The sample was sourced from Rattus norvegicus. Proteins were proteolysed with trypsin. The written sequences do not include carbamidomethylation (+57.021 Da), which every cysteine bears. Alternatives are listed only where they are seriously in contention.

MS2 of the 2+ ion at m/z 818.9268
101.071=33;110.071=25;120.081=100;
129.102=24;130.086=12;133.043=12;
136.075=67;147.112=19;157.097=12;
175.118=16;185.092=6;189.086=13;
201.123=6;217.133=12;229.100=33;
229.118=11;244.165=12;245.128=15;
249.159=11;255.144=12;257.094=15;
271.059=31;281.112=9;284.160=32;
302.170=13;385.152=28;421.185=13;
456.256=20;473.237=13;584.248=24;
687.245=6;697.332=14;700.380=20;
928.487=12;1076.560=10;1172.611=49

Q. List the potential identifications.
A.
#1 TSIYPFLDLMPSPR 99%

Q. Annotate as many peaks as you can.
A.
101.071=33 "n/a";110.071=25 "n/a";120.081=100 "Imm-F";
129.102=24 "n/a";130.086=12 "n/a";133.043=12 "n/a";
136.075=67 "Imm-Y";147.112=19 "n/a";157.097=12 "int(PS-CO)";
175.118=16 "y1";185.092=6 "int(PS)";189.086=13 "b2";
201.123=6 "int(SI)";217.133=12 "int(PF-CO)";229.100=33 "int(MP)";
229.118=11 "int(LD)";244.165=12 "n/a";245.128=15 "int(PF)";
249.159=11 "n/a";255.144=12 "y2-NH3";257.094=15 "n/a";
271.059=31 "n/a";281.112=9 "n/a";284.160=32 "b3-H2O";
302.170=13 "b3";385.152=28 "n/a";421.185=13 "n/a";
456.256=20 "y4";473.237=13 "int(PFLD)";584.248=24 "n/a";
687.245=6 "n/a";697.332=14 "n/a";700.380=20 "y6";
928.487=12 "y8";1076.560=10 "n/a";1172.611=49 "y10"